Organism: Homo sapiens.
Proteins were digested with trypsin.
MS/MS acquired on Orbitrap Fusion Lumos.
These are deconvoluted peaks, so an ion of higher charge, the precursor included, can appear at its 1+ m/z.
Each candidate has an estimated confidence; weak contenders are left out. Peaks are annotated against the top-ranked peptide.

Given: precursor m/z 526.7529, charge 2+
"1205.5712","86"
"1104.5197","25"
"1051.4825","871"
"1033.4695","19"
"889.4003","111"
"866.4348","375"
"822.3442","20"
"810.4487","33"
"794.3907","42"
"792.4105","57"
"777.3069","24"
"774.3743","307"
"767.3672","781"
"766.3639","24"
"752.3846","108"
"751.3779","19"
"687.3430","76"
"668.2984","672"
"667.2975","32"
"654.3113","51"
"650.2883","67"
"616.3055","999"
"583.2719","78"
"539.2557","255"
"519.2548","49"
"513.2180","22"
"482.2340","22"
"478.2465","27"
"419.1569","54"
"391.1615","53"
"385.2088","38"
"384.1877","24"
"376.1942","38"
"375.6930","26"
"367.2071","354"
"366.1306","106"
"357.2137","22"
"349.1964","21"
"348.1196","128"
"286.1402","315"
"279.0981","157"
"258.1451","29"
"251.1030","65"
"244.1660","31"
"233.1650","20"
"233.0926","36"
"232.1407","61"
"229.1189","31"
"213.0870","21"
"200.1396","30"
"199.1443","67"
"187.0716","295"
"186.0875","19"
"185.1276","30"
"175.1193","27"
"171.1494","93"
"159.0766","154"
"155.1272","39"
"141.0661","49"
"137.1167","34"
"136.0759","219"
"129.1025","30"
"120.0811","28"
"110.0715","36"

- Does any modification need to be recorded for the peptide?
  Yes, namely a heavy SILAC label on K10.

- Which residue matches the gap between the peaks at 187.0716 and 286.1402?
  The peaks are 99.0686 apart, matching valine (V) with residue mass 99.0684.

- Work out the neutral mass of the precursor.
  Multiplying (m/z − 1.00728) by 2 gives a neutral mass of 1051.491 Da.

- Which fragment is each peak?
  155.1272 → y1
367.2071 → y3
482.2340 → y4
539.2557 → y5
668.2984 → y6
767.3672 → y7
384.1877 → y7^2
866.4348 → y8
187.0716 → b2
286.1402 → b3
385.2088 → b4
137.1167 → y1-H2O
349.1964 → y3-H2O
650.2883 → y6-H2O
159.0766 → a2
258.1451 → a3
357.2137 → a4
171.1494 → int VV-CO
199.1443 → int VV
213.0870 → int DP
229.1189 → int EV

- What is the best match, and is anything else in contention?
  GEVVEGDPDK(+8) (very strong)

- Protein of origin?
  Mitochondrial import inner membrane translocase subunit TIM44 (TIMM44, O43615), residues 406 to 415.